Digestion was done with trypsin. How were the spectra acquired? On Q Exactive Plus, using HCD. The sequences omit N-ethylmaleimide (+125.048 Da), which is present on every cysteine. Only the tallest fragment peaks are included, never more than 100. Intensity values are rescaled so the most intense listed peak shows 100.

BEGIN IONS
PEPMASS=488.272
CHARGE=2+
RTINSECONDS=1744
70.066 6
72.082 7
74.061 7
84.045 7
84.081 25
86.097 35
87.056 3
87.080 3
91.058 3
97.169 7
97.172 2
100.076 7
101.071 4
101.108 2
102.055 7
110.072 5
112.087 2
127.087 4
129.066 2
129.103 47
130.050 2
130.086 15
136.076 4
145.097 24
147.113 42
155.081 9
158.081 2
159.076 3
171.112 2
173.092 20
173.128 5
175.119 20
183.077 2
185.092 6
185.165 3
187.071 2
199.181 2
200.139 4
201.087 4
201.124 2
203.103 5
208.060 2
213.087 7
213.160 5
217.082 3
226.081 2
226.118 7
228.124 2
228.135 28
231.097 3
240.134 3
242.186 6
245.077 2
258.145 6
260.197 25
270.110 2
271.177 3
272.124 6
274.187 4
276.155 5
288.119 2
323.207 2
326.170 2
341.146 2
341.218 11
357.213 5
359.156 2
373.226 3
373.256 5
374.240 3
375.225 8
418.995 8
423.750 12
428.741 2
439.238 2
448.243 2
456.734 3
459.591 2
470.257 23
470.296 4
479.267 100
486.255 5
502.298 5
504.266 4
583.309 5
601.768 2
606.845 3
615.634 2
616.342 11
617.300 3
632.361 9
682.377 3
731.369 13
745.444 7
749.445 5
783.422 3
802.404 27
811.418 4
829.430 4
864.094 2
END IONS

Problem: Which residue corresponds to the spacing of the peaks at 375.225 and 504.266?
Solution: The spacing of 129.041 matches glutamate (E), whose residue mass is 129.043.

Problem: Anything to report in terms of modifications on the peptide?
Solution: No modification to report.

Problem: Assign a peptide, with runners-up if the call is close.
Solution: {"ETLKEVEK": "very strong"}

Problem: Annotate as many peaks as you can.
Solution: 72.082 is imm. V, 74.061 is imm. T, 84.045 is imm. E-H2O, 84.081 is imm. K-NH3, 86.097 is imm. L/I, 101.108 is imm. K, 102.055 is a1, 129.103 is y1-H2O, 130.086 is y1-NH3, 147.113 is y1, 203.103 is a2, 213.087 is b2-H2O, 231.097 is b2, 258.145 is y2-H2O, 276.155 is y2, 326.170 is b3-H2O, 357.213 is y3-H2O, 373.226 is y6++, 375.225 is y3, 423.750 is y7++, 470.296 is int(LKEV), 479.267 is parent-H2O++, 486.255 is y4-H2O, 504.266 is y4, 583.309 is b5-H2O, 632.361 is y5, 682.377 is b6-H2O, 745.444 is y6, 811.418 is b7-H2O, 829.430 is b7
Further peaks fit a co-eluting peptide: ATADNEVVR/2 at m/z 487.75, with 173.092 is b2, 175.119 is y1, 274.187 is y2, 359.156 is b4, 373.256 is y3, 502.298 is y4, 616.342 is y5, 731.369 is y6, 802.404 is y7